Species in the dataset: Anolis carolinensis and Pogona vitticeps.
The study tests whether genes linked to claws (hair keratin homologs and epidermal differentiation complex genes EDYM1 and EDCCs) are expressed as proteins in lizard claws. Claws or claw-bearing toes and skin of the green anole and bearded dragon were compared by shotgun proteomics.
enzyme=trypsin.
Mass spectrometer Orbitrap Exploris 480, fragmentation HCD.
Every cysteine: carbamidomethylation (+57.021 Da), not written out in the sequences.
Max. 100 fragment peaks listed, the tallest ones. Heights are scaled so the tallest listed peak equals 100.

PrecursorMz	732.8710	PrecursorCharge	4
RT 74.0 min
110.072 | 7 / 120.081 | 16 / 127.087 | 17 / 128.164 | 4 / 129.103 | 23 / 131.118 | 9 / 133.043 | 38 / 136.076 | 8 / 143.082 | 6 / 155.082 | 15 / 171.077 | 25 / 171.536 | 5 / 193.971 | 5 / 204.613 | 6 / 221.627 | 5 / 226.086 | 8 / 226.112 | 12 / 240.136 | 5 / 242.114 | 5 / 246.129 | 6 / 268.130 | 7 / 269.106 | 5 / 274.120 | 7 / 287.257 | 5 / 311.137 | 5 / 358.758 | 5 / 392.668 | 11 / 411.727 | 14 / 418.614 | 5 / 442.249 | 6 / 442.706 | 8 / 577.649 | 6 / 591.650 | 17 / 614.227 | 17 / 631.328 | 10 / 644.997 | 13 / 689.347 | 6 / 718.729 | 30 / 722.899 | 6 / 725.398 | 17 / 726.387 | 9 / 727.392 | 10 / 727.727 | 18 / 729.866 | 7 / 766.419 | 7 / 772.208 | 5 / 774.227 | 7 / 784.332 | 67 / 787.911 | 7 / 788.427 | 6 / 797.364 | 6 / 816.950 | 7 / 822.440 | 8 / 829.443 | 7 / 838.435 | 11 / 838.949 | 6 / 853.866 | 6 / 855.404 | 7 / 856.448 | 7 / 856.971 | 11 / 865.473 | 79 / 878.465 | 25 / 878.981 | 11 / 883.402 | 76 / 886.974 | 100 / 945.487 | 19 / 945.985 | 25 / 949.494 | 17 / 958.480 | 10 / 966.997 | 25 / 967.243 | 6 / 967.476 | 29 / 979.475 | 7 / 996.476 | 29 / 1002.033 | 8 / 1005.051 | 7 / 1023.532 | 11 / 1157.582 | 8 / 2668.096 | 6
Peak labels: nothing assigned
Sequences that fit: unknown
Neutral mass: 2927.455 Da